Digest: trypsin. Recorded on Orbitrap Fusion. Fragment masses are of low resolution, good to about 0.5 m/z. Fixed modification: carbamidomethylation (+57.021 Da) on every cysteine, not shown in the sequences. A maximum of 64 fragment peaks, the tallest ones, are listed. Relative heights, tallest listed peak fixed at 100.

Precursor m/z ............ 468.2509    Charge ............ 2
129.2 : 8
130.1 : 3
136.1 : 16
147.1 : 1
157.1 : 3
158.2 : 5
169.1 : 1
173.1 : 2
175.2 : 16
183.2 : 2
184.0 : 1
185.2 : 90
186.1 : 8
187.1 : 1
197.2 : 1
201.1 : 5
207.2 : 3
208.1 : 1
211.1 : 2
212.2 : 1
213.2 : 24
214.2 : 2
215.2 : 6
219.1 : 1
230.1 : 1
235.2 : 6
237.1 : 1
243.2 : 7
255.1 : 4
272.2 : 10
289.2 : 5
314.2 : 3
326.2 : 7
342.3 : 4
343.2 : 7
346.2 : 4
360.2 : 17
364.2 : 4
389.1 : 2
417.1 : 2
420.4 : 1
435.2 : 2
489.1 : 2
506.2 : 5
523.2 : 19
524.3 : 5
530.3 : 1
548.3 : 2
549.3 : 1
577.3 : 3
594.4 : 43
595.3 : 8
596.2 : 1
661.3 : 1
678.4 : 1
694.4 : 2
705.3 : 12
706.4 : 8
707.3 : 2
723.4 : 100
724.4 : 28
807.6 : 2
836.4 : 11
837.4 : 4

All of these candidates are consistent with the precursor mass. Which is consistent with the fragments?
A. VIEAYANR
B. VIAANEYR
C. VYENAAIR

It's A: VIEAYANR.

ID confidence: confident
Peaks accounted for: {"136.1": "immonium Y", "157.1": "y1-H2O", "158.2": "y1-NH3", "175.2": "y1", "185.2": "a2", "213.2": "b2", "272.2": "y2-NH3", "289.2": "y2", "314.2": "a3", "343.2": "y3-NH3", "360.2": "y3", "506.2": "y4-NH3", "523.2": "y4", "524.3": "y4 M+1", "577.3": "y5-NH3", "594.4": "y5", "595.3": "y5 M+1", "705.3": "y6-H2O", "723.4": "y6", "724.4": "y6 M+1", "836.4": "y7", "837.4": "y7 M+1"}